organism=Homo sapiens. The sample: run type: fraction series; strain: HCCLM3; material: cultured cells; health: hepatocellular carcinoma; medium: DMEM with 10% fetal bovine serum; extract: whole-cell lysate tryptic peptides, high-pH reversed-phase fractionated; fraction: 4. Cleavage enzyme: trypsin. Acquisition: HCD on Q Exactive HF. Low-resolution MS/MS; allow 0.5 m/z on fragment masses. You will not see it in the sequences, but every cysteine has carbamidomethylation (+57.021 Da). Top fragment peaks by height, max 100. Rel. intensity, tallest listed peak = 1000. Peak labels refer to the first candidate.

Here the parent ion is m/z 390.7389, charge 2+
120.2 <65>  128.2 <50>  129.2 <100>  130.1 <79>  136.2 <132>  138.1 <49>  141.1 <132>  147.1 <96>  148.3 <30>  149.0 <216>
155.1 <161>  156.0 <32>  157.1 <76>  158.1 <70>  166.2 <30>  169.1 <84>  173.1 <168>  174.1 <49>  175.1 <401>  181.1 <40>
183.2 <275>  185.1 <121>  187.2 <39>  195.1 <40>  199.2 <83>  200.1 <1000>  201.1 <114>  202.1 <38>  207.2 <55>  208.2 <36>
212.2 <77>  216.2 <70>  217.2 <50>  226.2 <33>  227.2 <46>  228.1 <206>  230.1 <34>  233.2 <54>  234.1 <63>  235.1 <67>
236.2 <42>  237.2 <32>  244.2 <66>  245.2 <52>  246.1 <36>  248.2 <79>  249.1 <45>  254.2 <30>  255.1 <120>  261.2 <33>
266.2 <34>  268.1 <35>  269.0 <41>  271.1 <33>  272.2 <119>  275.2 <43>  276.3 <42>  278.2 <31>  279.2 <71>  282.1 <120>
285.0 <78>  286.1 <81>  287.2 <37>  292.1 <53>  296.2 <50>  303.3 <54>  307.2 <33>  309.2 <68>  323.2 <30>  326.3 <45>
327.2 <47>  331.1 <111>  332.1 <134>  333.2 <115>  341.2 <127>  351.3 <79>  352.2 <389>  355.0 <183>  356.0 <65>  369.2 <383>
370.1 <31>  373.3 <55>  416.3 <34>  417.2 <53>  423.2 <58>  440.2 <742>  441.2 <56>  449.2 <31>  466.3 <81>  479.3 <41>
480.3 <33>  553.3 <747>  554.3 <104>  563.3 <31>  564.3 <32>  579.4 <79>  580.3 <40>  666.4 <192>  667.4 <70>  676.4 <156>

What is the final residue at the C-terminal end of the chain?
That is arginine (R).

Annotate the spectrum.
175.1 (y1+), 272.2 (y2+), 369.2 (y3+), 440.2 (y4+), 553.3 (y5+), 666.4 (y6+), 228.1 (b2+), 341.2 (b3+), 157.1 (y1-H2O+), 254.2 (y2-H2O+), 255.1 (y2-NH3+), 352.2 (y3-NH3+), 423.2 (y4-NH3+), 323.2 (b3-H2O+), 200.1 (a2+), 370.1 (y3+ iso1), 441.2 (y4+ iso1), 554.3 (y5+ iso1), 667.4 (y6+ iso1)

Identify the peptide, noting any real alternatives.
NLIAPPR, very high, 99%

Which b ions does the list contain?
b2 and b3.